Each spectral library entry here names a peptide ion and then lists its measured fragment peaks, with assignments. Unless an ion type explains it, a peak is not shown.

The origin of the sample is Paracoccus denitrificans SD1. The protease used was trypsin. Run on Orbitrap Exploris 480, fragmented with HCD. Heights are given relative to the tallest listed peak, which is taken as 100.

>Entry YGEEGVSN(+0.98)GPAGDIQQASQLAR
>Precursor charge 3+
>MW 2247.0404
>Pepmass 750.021
        mass  intensity %          ion
     175.119           38           y1
     214.156           17    int IQ-CO
     221.092           10           b2
     242.149           21       int IQ
     246.156           24           y2
     341.146           17 int N(+0.98)GPA
     350.136           13           b3
     359.239           20           y3
     378.213            6    y7-H2O^2+
     442.240           28    y8-H2O^2+
     479.179           14           b4
     487.300           18           y4
     574.331           71           y5
     607.276           16           a6
     635.264           23           b6
     645.367           94           y6
     677.860           12       y13^2+
     722.301           10           b7
     756.411           10       y7-NH3
     773.426          100           y7
     876.346            6       b9-H2O
     884.461           28       y8-NH3
     894.351            6           b9
     901.485           82           y8
    1014.574            5           y9
    1062.439            6          b11
    1129.606           13          y10
    1186.618           23          y11
    1216.483           11      b13-H2O
    1234.486           41          b13
    1257.661           16          y12
    1347.577           10          b14
$$$$
Assignment confidence: 95%

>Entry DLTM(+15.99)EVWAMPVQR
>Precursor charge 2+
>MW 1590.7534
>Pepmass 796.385
        mass  intensity %          ion
     175.119           16           y1
     201.124           19           a2
     215.139            4       int LT
     229.118           14           b2
     231.080            6 int TM(+15.99)-H2O
     249.090            9 int TM(+15.99)
     277.087           10 int M(+15.99)E
     303.177            7           y2
     312.156           15       b3-H2O
     325.189            3      int PVQ
     330.167           12           b3
     376.155            8 int M(+15.99)EV
     378.132           15 int TM(+15.99)E
     449.203            4           a4
     459.189           11       b4-H2O
     477.201           12           b4
     482.273           11       y4-NH3
     499.299           75           y4
     588.237            5       b5-H2O
     606.243           14           b5
     630.341           33           y5
     641.315            5     b6-CH4SO
     687.309            6       b6-H2O
     701.377           49           y6
     705.309            9           b6
     870.427            3       y7-NH3
     887.456          100           y7
     962.423            8           b8
     986.521           31           y8
    1115.567           25           y9
    1198.599            5    y10-CH4SO
    1262.604            8          y10
    1363.649            3          y11
$$$$
Assignment confidence: 99%

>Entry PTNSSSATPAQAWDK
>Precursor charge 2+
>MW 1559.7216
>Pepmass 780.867
        mass  intensity %          ion
     129.102            6       y1-H2O
     130.086            2       y1-NH3
     147.113           12           y1
     159.092            9        imm W
     171.113           33           a2
     181.097           11       b2-H2O
     199.108           26           b2
     202.082            6       int NS
     216.098            7       int TN
     262.140           18           y2
     295.140           23       b3-H2O
     297.156            3      int PAQ
     303.131            5      int TNS
     313.151           20           b3
     368.191            3     int PAQA
     372.189            3           a4
     382.173            7       b4-H2O
     400.183           16           b4
     448.217           21           y3
     469.201            9       b5-H2O
     487.215            7           b5
     519.257           20           y4
     554.270            3    int PAQAW
     556.238            3       b6-H2O
     627.274            3       b7-H2O
     628.259            3       b7-NH3
     645.276            5           b7
     647.316            6           y5
     669.296           12   int PAQAWD
     718.343            6           y6
     728.321           12       b8-H2O
     729.312            9       b8-NH3
     746.329            8           b8
     771.864           16  prec-H2O^2+
     772.357           21  prec-NH3^2+
     797.388            3       y7-H2O
     815.404          100           y7
     916.454           37           y8
     987.489           22           y9
    1074.520           36          y10
    1113.513            2          b12
    1161.550           33          y11
    1248.583           23          y12
    1345.606            3      y13-NH3
    1362.629           28          y13
    1463.668           10          y14
$$$$
Assignment confidence: 99%